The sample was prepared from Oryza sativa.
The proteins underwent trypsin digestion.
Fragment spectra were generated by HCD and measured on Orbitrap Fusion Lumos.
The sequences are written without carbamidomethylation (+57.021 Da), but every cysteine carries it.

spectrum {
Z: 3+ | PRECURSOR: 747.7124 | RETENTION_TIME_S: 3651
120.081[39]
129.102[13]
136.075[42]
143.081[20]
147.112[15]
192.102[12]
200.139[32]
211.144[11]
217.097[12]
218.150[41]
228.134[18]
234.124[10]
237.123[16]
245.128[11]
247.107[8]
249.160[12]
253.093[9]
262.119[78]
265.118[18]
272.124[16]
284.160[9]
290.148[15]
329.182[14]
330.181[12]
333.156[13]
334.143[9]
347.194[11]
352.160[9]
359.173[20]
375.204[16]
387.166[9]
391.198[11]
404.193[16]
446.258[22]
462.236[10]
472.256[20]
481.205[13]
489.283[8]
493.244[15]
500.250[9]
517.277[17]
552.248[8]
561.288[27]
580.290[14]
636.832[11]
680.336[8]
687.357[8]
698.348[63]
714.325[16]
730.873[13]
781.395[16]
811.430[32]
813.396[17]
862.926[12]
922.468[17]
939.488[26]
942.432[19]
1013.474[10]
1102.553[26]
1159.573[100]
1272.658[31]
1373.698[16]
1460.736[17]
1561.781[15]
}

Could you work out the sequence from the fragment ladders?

The precursor is at m/z 747.7124, its charge is 3+, and its neutral mass is 2240.115 Da.

Series: y; read from: C-terminus; start: water plus a proton (19.018):
y1 147.112: +128.094 = K
y2 218.150: +71.038 = A
y3 347.194: +129.044 = E
y4 446.258: +99.064 = V
y5 561.288: +115.030 = D
y6 698.348: +137.060 = H
y7 811.430: +113.082 = L/I
y8 939.488: +128.058 = Q
y9 1102.553: +163.065 = Y
y10 1159.573: +57.020 = G
y11 1272.658: +113.085 = L/I
y12 1373.698: +101.040 = T
y13 1460.736: +87.038 = S
y14 1561.781: +101.045 = T
Remainder from the last y ion to MH+: 679.34 = unidentified residues

b ions: N-terminus first, starting mass one proton (1.007):
b2 143.081: +142.074 = maybe A + A
b3 290.148: +147.067 = F
b4 404.193: +114.045 = N
b5 517.277: +113.084 = L/I
b6 680.336: +163.059 = Y
b7 781.395: +101.059 = T

The steps fix {142.074}FNLYTSTLGYQLHDVEAK, where a mass stands for residues that they leave open. Leu and Ile weigh the same, so both are written L.

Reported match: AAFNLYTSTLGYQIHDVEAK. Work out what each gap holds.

142.074 = AA (calculated 142.074)
The peptide's calculated mass is 2240.111 Da.

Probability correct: 99%
Fragment matches:
147.112	y1
218.150	y2
347.194	y3
446.258	y4
561.288	y5
698.348	y6
811.430	y7
939.488	y8
1102.553	y9
1159.573	y10
580.290	y10^2
1272.658	y11
636.832	y11^2
1373.698	y12
687.357	y12^2
1460.736	y13
730.873	y13^2
1561.781	y14
862.926	y15^2
143.081	b2
290.148	b3
404.193	b4
517.277	b5
680.336	b6
781.395	b7
129.102	y1-H2O
200.139	y2-H2O
329.182	y3-H2O
922.468	y8-NH3
387.166	b4-NH3
500.250	b5-NH3
489.283	a5
228.134	NL internal
234.124	FN-CO internal
237.123	YT-CO internal
247.107	YT-H2O internal
253.093	HD internal
262.119	FN internal
265.118	YT internal
333.156	AFN internal
352.160	HDV internal
375.204	FNL internal
391.198	NLY internal
462.236	LGYQ internal
481.205	HDVE internal
120.081	F immonium
136.075	Y immonium